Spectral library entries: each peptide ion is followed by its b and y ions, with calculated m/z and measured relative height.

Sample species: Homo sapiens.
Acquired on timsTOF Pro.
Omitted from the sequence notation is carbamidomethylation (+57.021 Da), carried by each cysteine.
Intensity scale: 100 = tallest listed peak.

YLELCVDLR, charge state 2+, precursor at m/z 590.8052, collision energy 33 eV
277.155	55	b(2)
288.203	100	y(2)
403.230	28	y(3)
406.197	49	b(3)
502.298	73	y(4)
519.281	35	b(4)
662.329	91	y(5)
775.413	85	y(6)
904.456	50	y(7)
1017.540	24	y(8)

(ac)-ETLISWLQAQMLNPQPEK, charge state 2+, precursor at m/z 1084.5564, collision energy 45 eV
586.308	90	b(5)
956.487	75	y(8)
1084.546	100	y(9)
1084.567	86	b(9)
1669.837	53	y(14)

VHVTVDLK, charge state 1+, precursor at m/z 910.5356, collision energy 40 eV
437.251	93	b(4)
536.319	79	b(5)
575.340	42	y(5)
651.346	65	b(6)
674.408	100	y(6)
764.430	12	b(7)

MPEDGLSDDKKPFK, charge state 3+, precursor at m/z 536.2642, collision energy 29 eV
294.181	46	y(2)
381.729	54	y(6)^2+
391.234	100	y(3)
439.243	64	y(7)^2+
482.759	49	y(8)^2+
519.329	47	y(4)
530.192	30	b(5)
539.301	49	y(9)^2+
625.325	31	y(11)^2+
643.276	41	b(6)
647.424	49	y(5)
689.846	54	y(12)^2+
738.372	64	y(13)^2+
762.451	44	y(6)
845.335	28	b(8)
877.478	23	y(7)
964.510	9	y(8)
1134.615	32	y(10)

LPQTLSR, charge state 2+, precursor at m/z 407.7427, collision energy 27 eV
211.144	2	b(2)
262.151	9	y(2)
339.203	4	b(3)
375.235	14	y(3)
440.250	2	b(4)
476.283	83	y(4)
604.341	100	y(5)
640.366	1	b(6)
701.394	52	y(6)

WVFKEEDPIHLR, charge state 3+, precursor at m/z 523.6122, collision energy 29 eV
318.203	74	y(5)^2+
410.205	58	b(6)^2+
425.262	100	y(3)
538.346	33	y(4)
568.807	57	y(9)^2+
635.399	36	y(5)
691.875	74	y(11)^2+
819.404	57	b(6)
879.468	26	y(7)
934.430	52	b(7)
1008.511	41	y(8)
1136.606	11	y(9)

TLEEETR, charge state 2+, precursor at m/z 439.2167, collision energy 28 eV
215.139	32	b(2)
276.167	18	y(2)
405.209	29	y(3)
534.252	48	y(4)
663.294	100	y(5)
776.378	26	y(6)

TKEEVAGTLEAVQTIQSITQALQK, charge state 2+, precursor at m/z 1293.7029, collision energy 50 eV
230.150	43	b(2)
388.255	44	y(3)
459.293	30	y(4)
488.235	40	b(4)
587.351	41	y(5)
658.341	100	b(6)
688.399	48	y(6)
801.483	22	y(7)
816.410	88	b(8)
888.515	36	y(8)
929.494	32	b(9)
1058.536	47	b(10)
1129.573	35	b(11)
1230.705	48	y(11)

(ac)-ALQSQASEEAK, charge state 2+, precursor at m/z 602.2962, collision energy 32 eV
563.267	43	y(5)
634.304	40	y(6)
641.325	100	b(6)
762.363	40	y(7)
849.395	57	y(8)
977.453	44	y(9)

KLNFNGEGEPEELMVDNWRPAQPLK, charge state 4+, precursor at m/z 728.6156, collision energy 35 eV
260.197	37	y(2)
356.229	24	b(3)
357.250	45	y(3)
405.253	41	y(7)^2+
498.293	79	y(8)^2+
503.298	49	b(4)
555.314	9	y(9)^2+
612.828	32	y(10)^2+
617.341	38	b(5)
653.398	22	y(6)
662.362	86	y(11)^2+
674.362	10	b(6)
727.882	53	y(12)^2+
784.424	15	y(13)^2+
803.405	27	b(7)
809.499	39	y(7)
844.403	20	b(15)^2+
848.946	53	y(14)^2+
860.426	35	b(8)
913.467	54	y(15)^2+
961.993	26	y(16)^2+
989.469	100	b(9)
995.578	26	y(8)
1026.515	32	y(17)^2+
1055.025	39	y(18)^2+
1109.621	40	y(9)
1215.564	26	b(11)
1224.648	18	y(10)
1323.717	50	y(11)
1326.629	20	b(23)^2+

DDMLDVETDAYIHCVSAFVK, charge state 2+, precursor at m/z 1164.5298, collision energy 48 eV
231.061	89	b(2)
590.213	100	b(5)
689.281	83	b(6)
818.324	43	b(7)
947.477	64	y(8)
1034.398	21	b(9)

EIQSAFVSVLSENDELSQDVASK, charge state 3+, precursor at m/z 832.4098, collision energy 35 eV
305.182	38	y(3)
458.225	60	b(4)
519.277	32	y(5)
529.262	100	b(5)
603.286	62	y(11)^2+
647.336	51	y(6)
676.330	19	b(6)
734.368	46	y(7)
775.398	28	b(7)
847.452	36	y(8)
862.430	52	b(8)
910.450	63	y(17)^2+
961.499	52	b(9)
976.495	6	y(9)
983.984	43	y(18)^2+
1074.583	75	b(10)
1091.521	25	y(10)
1127.048	35	y(21)^2+
1205.564	42	y(11)
1334.607	35	y(12)
1421.639	14	y(13)
1534.723	16	y(14)

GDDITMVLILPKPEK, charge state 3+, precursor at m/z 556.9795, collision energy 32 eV
276.155	48	y(2)
288.083	40	b(3)
373.208	58	y(3)
401.167	50	b(4)
469.308	34	y(8)^2+
501.303	19	y(4)
598.356	100	y(5)
633.255	29	b(6)
634.886	47	y(11)^2+
691.428	45	y(12)^2+
711.440	54	y(6)
824.524	49	y(7)
845.407	31	b(8)
937.608	44	y(8)
1036.677	39	y(9)